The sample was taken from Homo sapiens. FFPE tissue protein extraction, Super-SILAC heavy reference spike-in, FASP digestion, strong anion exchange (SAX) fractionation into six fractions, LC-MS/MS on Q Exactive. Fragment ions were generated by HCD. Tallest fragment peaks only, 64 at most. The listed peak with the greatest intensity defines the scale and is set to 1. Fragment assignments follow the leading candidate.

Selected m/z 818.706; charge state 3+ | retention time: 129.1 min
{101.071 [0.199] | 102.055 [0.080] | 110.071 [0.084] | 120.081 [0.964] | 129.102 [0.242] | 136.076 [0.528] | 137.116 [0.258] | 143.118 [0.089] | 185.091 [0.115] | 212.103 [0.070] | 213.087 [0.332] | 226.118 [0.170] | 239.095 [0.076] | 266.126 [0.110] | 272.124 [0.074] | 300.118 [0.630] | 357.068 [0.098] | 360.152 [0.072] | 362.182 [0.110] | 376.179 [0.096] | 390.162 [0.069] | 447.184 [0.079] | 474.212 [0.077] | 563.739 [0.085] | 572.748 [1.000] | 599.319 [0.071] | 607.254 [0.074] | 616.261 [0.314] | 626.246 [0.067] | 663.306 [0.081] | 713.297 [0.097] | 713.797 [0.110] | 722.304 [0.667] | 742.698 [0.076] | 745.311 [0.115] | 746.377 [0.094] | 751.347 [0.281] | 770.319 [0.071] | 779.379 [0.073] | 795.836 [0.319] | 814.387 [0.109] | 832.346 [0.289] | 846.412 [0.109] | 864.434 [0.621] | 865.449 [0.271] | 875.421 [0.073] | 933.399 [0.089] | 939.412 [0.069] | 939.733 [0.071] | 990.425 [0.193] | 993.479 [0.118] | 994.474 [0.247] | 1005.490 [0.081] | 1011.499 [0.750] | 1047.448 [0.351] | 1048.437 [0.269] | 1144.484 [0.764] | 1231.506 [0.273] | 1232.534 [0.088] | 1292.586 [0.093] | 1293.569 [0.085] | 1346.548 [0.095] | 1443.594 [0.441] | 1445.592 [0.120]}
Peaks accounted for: a1 at 101.071 | Imm-E at 102.055 | Imm-H at 110.071 | Imm-F at 120.081 | Imm-Y at 136.076 | int(SP) at 185.091 | int(PGG) at 212.103 | int(PD) at 213.087 | int(PQ) at 226.118 | b2 at 266.126 | int(PDS) at 300.118 | int(FPD) at 360.152 | b6(2+) at 376.179 | int(FPDS) at 447.184 | b4-NH3 at 474.212 | y10-H2O(2+) at 563.739 | y10(2+) at 572.748 | int(PQPYI) at 599.319 | y11-H2O(2+) at 607.254 | y11(2+) at 616.261 | y13-H2O(2+) at 713.297 | y13-NH3(2+) at 713.797 | y13(2+) at 722.304 | y5 at 745.311 | b6 at 751.347 | y14(2+) at 795.836 | y6 at 832.346 | b7-H2O at 846.412 | b7 at 864.434 | y7 at 933.399 | y8 at 990.425 | b8-H2O at 993.479 | b8-NH3 at 994.474 | b8 at 1011.499 | y9 at 1047.448 | y10 at 1144.484 | y11 at 1231.506 | b11-H2O at 1292.586 | b11-NH3 at 1293.569 | y12 at 1346.548 | y13 at 1443.594
Call: QHPQPYIFPDSPGGTSYERYD
Confidence: 99%
Also possible: n/a
Mods: none; Calculated monoisotopic mass: 2453.0924 Da; Source protein: NADH dehydrogenase [ubiquinone] 1 beta subcomplex subunit 9 (NDUFB9, Q9Y6M9); Protein positions: 75-95; Protein's organism: Homo sapiens; Observed mass: 2453.096 Da